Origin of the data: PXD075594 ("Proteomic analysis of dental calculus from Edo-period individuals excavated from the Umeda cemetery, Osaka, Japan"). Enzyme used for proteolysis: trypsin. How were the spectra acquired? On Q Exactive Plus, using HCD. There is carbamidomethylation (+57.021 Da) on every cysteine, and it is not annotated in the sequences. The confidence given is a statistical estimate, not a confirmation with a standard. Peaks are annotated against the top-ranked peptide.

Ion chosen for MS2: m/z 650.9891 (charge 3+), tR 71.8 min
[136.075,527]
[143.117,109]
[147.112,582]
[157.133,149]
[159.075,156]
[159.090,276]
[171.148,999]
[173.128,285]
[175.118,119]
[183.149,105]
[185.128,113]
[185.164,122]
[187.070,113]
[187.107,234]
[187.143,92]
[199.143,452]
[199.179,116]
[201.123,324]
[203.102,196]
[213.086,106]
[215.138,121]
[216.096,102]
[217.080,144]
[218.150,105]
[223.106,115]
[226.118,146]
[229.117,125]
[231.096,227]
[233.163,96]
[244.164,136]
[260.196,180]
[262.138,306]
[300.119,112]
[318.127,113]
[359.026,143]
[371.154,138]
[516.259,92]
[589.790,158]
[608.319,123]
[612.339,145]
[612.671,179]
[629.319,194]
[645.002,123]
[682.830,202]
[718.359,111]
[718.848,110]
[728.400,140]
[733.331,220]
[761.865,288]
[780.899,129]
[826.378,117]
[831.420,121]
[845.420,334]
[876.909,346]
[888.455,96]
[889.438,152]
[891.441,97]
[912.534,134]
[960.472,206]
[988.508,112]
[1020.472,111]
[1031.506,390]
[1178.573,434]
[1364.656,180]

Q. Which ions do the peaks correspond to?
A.
147.112  y1
262.138  y2
733.331  y7
889.438  y8
960.472  y9
1031.506  y10
1178.573  y11
589.790  y11++
1364.656  y12
682.830  y12++
761.865  y14++
826.378  y15++
876.909  y16++
199.143  b2
516.259  b5
780.899  b15++
845.420  b16++
171.148  a2
159.075  SA internal
173.128  VT-CO internal
201.123  VT internal
203.102  TE-CO internal
213.086  TE-H2O internal
217.080  ES internal
231.096  TE internal
300.119  TES-H2O internal
318.127  TES internal
159.090  Imm-W

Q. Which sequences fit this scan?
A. VVTESAWFAARPSGTEDK
P(correct): 0.99
Close rivals: none found

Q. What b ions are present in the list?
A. b2, b5, b15 and b16.

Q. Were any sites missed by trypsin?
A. No, none.

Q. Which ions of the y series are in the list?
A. y1, y2, y7, y8, y9, y10, y11, y12, y14, y15 and y16.

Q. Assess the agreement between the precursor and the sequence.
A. Error -1.5 ppm vs. calculated m/z 650.9900.